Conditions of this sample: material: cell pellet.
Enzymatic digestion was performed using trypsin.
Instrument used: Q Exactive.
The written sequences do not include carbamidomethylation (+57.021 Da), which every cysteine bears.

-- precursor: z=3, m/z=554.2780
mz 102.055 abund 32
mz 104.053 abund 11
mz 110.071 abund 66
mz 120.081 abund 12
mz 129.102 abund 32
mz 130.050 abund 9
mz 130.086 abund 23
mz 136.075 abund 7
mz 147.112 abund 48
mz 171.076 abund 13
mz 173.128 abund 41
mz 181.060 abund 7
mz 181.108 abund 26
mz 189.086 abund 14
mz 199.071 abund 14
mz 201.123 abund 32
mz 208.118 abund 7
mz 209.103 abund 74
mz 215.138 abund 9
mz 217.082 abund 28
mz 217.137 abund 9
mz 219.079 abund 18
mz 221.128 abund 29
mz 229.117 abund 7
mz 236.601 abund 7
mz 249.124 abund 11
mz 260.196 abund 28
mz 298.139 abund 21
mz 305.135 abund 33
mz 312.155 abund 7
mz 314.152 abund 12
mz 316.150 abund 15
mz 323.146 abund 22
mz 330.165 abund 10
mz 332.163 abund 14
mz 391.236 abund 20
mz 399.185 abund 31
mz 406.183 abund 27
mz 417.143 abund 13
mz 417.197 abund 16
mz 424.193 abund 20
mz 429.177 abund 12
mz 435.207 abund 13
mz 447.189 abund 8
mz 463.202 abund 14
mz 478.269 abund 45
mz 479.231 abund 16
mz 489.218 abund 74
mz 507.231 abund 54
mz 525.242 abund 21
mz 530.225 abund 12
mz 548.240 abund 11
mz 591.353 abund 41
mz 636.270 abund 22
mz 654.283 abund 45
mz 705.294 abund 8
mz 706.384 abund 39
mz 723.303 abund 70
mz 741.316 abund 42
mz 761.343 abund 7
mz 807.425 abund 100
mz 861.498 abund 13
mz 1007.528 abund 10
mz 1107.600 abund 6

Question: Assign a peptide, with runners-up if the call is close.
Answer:
#1 HANTTESITDISMIK (confidence 0.99)

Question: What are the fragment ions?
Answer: 147.112 y1, 260.196 y2, 391.236 y3, 478.269 y4, 591.353 y5, 706.384 y6, 807.425 y7, 209.103 b2, 323.146 b3, 424.193 b4, 525.242 b5, 654.283 b6, 741.316 b7, 129.102 y1-H2O, 130.086 y1-NH3, 305.135 b3-H2O, 406.183 b4-H2O, 507.231 b5-H2O, 636.270 b6-H2O, 723.303 b7-H2O, 181.108 a2, 173.128 int SI-CO, 189.086 int ES-CO, 199.071 int ES-H2O, 201.123 int SI, 215.138 int IT, 217.082 int ES, 219.079 int SM, 229.117 int DI, 298.139 int DIS-H2O, 312.155 int ESI-H2O, 314.152 int ISM-H2O, 316.150 int DIS, 330.165 int ESI, 332.163 int ISM, 417.197 int SITD, 447.189 int DISM, 102.055 imm. E, 104.053 imm. M, 110.071 imm. H

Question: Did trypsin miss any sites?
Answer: No missed sites.

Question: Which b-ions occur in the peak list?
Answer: b2, b3, b4, b5, b6 and b7.

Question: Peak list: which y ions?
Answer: y1, y2, y3, y4, y5, y6 and y7.

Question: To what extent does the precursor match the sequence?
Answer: Since the calculated m/z is 554.2785, the error works out to -1.0 ppm.